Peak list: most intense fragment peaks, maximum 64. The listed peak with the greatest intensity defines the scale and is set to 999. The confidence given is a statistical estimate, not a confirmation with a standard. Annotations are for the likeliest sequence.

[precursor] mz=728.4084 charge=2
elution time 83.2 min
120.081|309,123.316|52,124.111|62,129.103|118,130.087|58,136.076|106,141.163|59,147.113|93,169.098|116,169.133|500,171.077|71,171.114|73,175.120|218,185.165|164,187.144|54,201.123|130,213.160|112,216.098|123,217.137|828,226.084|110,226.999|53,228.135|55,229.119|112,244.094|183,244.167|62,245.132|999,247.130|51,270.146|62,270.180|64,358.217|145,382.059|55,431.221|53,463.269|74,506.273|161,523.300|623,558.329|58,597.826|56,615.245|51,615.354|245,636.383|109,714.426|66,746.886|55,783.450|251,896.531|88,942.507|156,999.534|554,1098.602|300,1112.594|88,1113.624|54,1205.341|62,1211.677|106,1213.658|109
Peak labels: 245.132 = b2, 217.137 = a2, 999.534 = y12, 1098.602 = y13, 615.354 = y7, 175.120 = y1, 185.165 = int(IV-CO), 942.507 = y11, 358.217 = b3, 213.160 = int(IV), 1211.677 = y14, 171.114 = int(GL), 714.426 = y8, 270.180 = int(IVG), 558.329 = y6, 597.826 = y14-NH3(2+), 228.135 = int(VGA)
Candidate peptides:
  IMIVGGGNVGAGLAAR | 99%
Elemental formula: C62H110N20O18S
Calculated mass: 1454.8028 Da
Mass error: -0.4 ppm
Share of listed intensity explained: 49%
Bond coverage: 8 of 15
Source protein: Trk system potassium uptake protein TrkA (trkA, B4F1L4)
Residues: 235-250
Order not fixed by the main ion series: I1-M2, G6-N8, A11-A15
Looks chimeric with: NETSELFIPPGPR (2+), giving 244.094 = b2, 523.300 = y5, 636.383 = y6, 783.450 = y7, 896.531 = y8, 1213.658 = y11

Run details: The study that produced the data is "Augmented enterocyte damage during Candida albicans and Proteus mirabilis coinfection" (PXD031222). Species listed for the study: Candida albicans and Proteus mirabilis HI4320. Recorded for this sample: strain: HI4320; medium: KBM cell culture medium; treatment: none (unconditioned medium); time: 5 h. Cleavage enzyme: trypsin. MS used: Q Exactive HF.